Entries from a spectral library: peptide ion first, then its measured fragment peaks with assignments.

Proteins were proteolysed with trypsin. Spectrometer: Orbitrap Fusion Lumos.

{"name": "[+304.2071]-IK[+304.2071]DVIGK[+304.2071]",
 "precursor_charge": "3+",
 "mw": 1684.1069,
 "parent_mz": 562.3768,
 "peaks": [[224.1676,4],[226.8217,40],[230.1698,21],[232.1770,6],[242.1484,4],[304.2121,5],[305.2149,15,"intact tag"],[312.6693,4],[323.2241,10],[347.2044,3],[390.3043,11,"a1+"],[418.2989,14,"b1+"],[451.3193,9,"y1+"],[461.2672,5],[475.3184,5],[482.3158,5],[482.8176,21],[483.3168,56,"b3++"],[490.3397,17],[493.6174,14],[507.3391,7],[508.3412,36,"y2+"],[532.3495,9],[532.8507,17,"b4++"],[589.3957,20,"b5++"],[603.3781,5],[621.4248,19,"y3+"],[626.9102,6],[634.4153,6,"y6++"],[642.8705,9],[672.3970,9],[690.4061,10],[690.9636,7],[691.3987,15],[720.4941,23,"y4+"],[761.9970,26],[762.4982,42],[763.4915,44],[764.9995,78],[765.5009,100],[804.4970,6],[806.4925,10],[808.4939,6],[810.5097,15],[835.5191,13,"y5+"],[909.5825,9],[962.6283,4],[1022.6695,8],[1023.6602,5],[1063.6962,5],[1112.7070,8],[1155.9211,5],[1177.7812,6,"b5+"],[1225.7948,5],[1300.8354,7],[1362.8477,25],[1365.8324,11],[1366.8409,27],[1369.8774,7],[1370.8733,16],[1373.8749,30],[1374.8773,51],[1376.8822,20],[1402.8810,6]]}
Confidence: probable

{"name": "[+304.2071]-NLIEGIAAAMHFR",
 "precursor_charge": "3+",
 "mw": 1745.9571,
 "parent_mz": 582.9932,
 "peaks": [[110.0711,6,"H immonium"],[175.1178,5,"y1+"],[224.1370,4],[226.8217,100],[238.5329,4],[323.2189,5],[366.6835,5,"y6++"],[373.3033,4],[419.2576,19,"b1+"],[449.4143,4],[451.3208,10],[459.2456,8,"y3+"],[489.3346,9],[504.3454,9,"a2+"],[525.2137,4],[532.3426,52,"b2+"],[634.3752,5],[636.3616,6],[645.4261,14,"b3+"],[661.3240,16,"y5+"],[732.3610,23,"y6+"],[745.2548,6],[745.3287,6],[774.4714,7,"b4+"],[803.3954,26,"y7+"],[831.4881,38,"b5+"],[862.1353,5],[973.5051,13,"y9+"],[1102.5441,8,"y10+"]]}
Confidence: secure